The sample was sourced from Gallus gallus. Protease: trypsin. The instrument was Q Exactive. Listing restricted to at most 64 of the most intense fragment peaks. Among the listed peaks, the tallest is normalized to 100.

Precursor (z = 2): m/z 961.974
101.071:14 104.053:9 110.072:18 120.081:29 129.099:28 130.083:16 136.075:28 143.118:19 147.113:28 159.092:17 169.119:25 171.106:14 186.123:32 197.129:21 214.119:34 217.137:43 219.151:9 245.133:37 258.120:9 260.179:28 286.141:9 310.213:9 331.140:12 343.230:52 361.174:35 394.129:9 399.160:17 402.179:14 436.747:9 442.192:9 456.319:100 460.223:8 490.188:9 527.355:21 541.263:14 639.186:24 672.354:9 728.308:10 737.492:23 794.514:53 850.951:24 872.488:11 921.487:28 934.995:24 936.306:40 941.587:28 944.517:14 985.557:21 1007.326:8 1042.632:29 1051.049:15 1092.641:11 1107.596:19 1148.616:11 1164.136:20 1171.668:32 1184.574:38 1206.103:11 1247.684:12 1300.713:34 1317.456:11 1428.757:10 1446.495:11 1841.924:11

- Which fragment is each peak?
  147.113 = y1; 456.319 = y4; 527.355 = y5; 737.492 = y7; 794.514 = y8; 941.587 = y9; 1042.632 = y10; 1171.668 = y11; 1300.713 = y12; 245.133 = b2; 394.129 = b3; 217.137 = a2; 310.213 = int. PVI; 101.071 = Q immonium; 104.053 = M immonium; 120.081 = F immonium

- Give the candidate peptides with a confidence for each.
  MLC(mmts)TQEETFGPLAPVIK (very strong)

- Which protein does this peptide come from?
  Succinate-semialdehyde dehydrogenase (ALDH5A1, A0A1D5PFY7), residues 445 to 461.